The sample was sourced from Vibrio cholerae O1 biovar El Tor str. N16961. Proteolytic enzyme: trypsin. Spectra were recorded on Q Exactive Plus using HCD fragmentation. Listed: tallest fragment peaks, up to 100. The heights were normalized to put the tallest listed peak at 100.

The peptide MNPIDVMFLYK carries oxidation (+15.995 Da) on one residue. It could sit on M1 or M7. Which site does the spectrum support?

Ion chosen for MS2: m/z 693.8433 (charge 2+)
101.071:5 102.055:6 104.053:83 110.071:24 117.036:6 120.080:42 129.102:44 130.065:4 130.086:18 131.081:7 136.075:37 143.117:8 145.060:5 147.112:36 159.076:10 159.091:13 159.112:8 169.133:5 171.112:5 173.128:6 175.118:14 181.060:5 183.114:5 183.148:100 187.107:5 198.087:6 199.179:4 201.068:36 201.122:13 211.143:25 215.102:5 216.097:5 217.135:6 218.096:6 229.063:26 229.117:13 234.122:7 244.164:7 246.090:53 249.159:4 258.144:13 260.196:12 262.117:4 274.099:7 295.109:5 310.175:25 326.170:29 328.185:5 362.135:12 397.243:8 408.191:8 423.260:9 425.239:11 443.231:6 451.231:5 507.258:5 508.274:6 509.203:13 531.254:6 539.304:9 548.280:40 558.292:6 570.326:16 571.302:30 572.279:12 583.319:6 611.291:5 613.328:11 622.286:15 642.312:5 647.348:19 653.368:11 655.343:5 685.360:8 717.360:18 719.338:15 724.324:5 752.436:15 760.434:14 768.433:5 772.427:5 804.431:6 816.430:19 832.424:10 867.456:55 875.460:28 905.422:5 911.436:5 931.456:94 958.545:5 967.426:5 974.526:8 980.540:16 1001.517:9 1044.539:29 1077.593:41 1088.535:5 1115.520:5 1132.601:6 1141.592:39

M7 is the modified position, so the peptide reads MNPIDVM[Oxidation]FLYK. The fragment evidence, b2 at 246.090, y7 at 931.456 and y9 at 1141.592, agrees with M7 but not with M1.

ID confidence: 0.99
Explained peaks: 104.053 immonium M | 120.080 immonium F | 129.102 y1-H2O | 130.086 y1-NH3 | 136.075 immonium Y | 147.112 y1 | 218.096 a2 | 229.063 b2-NH3 | 246.090 b2 | 310.175 y2 | 326.170 int. PID | 328.185 int. IDV | 362.135 int. DVM[Oxidation] | 408.191 int. M[Oxidation]FL | 423.260 y3 | 425.239 int. PIDV | 507.258 int. VM[Oxidation]FL | 509.203 int. DVM[Oxidation]F | 539.304 y9-CH4SO(2+) | 570.326 y4 | 571.302 y9(2+) | 653.368 y5-CH4SO | 717.360 y5 | 719.338 int. PIDVM[Oxidation]F | 752.436 y6-CH4SO | 816.430 y6 | 867.456 y7-CH4SO | 931.456 y7 | 980.540 y8-CH4SO | 1044.539 y8 | 1077.593 y9-CH4SO | 1141.592 y9